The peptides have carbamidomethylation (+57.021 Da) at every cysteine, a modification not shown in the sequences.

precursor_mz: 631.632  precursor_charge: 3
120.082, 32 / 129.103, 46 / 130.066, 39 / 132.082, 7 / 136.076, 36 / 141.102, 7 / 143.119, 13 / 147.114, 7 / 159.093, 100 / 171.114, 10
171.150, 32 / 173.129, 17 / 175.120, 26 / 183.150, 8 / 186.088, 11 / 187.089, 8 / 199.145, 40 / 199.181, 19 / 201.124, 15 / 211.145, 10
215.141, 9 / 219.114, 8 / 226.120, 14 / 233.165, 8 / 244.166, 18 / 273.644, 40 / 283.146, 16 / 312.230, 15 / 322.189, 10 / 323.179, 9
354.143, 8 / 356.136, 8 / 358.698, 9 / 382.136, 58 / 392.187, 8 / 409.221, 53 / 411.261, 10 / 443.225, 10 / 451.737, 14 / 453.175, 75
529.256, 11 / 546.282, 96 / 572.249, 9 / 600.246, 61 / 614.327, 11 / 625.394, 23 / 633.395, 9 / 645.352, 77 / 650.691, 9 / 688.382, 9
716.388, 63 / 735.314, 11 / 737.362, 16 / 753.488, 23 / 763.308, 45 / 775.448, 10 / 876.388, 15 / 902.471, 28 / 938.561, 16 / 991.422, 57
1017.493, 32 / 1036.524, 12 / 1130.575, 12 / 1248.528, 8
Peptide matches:
1. S[+27.9949]EHAFYLDWAVHSFR (60%)
2. [+27.9949]-SEHAFYLDWAVHSFR (25%)
The site of the modification is ambiguous.
Neutral mass: 1891.874 Da
Peak labels, assuming the first: 175.120 (y1) | 322.189 (y2) | 409.221 (y3) | 546.282 (y4) | 273.644 (y4++) | 645.352 (y5) | 323.179 (y5++) | 716.388 (y6) | 358.698 (y6++) | 902.471 (y7) | 451.737 (y7++) | 1017.493 (y8) | 1130.575 (y9) | 382.136 (b3) | 453.175 (b4) | 600.246 (b5) | 763.308 (b6) | 876.388 (b7) | 991.422 (b8) | 1248.528 (b10) | 529.256 (y4-NH3) | 443.225 (y7-NH3++) | 354.143 (a3) | 572.249 (a5) | 735.314 (a6) | 143.119 (int AV-CO) | 171.114 (int AV) | 219.114 (int AF) | 120.082 (Imm-F) | 136.076 (Imm-Y) | 159.093 (Imm-W)

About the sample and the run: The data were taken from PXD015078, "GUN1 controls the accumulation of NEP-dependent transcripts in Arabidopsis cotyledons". Species of origin: Arabidopsis thaliana. The digest was prepared with trypsin. Source instrument: Q Exactive.